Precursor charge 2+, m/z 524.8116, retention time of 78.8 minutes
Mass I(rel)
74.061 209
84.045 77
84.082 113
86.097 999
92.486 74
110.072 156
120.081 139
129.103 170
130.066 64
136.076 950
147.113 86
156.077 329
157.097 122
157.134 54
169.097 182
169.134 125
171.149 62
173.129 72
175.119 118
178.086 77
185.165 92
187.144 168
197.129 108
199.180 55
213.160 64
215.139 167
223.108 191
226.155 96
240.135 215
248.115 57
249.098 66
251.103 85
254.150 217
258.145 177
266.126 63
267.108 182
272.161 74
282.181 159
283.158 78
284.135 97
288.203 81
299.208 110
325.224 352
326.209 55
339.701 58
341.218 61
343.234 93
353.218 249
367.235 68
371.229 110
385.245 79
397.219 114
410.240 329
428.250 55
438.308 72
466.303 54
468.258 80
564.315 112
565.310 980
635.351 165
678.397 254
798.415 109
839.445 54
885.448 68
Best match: VGTILPALQH
How sure: secure
PTMs: none
Chemical formula: C48H81N13O13
Error: +0.9 ppm
Share of listed intensity explained: 61%
Protein: Fumarylacetoacetase (fah, A0A8C4E9U9)
Position in protein: 429-438
Cleavage: one end was not made by the enzyme
Fragment matches: 74.061 is Imm-T, 84.045 is Imm-Q-NH3, 86.097 is Imm-L/I, 110.072 is Imm-H, 129.103 is a2+, 156.077 is y1+, 157.097 is b2+, 169.097 is internal PA, 187.144 is internal TI-CO, 197.129 is internal TI-H2O, 215.139 is internal TI, 240.135 is b3-H2O+, 254.150 is internal GTI-H2O, 258.145 is b3+, 266.126 is y2-H2O+, 267.108 is y2-NH3+, 272.161 is internal GTI, 282.181 is internal LPA, 283.158 is y5++, 284.135 is y2+, 339.701 is y6++, 343.234 is a4+, 353.218 is b4-H2O+, 371.229 is b4+, 385.245 is internal GTIL, 397.219 is y3+, 410.240 is internal PALQ, 466.303 is b5-H2O+, 468.258 is y4+, 565.310 is y5+, 678.397 is y6+

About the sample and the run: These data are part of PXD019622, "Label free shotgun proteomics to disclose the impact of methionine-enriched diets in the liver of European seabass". Taxonomy: Dicentrarchus labrax. enzyme=trypsin. The mass spectrometer used for acquisition was Q Exactive.